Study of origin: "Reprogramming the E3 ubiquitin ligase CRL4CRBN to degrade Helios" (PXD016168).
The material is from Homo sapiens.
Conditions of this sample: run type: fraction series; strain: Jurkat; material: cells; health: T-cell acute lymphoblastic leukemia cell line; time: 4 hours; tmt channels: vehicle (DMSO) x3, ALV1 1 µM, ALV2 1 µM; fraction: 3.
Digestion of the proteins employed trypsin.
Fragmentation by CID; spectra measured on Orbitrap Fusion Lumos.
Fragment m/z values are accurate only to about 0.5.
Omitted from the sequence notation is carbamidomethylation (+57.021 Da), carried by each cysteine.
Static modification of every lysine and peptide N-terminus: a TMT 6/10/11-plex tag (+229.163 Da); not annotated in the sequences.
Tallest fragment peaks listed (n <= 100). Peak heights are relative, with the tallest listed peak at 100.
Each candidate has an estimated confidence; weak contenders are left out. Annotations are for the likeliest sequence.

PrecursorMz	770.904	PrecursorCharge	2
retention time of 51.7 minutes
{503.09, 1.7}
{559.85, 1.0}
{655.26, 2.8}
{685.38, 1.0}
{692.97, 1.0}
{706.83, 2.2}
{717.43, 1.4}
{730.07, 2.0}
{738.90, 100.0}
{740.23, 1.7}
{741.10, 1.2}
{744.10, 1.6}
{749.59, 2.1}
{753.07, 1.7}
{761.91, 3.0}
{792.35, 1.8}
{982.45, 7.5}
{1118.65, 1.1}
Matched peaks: 761.91 (p-H2O++)
Possible identities: {"EAGASLYQGLM(ox)R": "tentative"}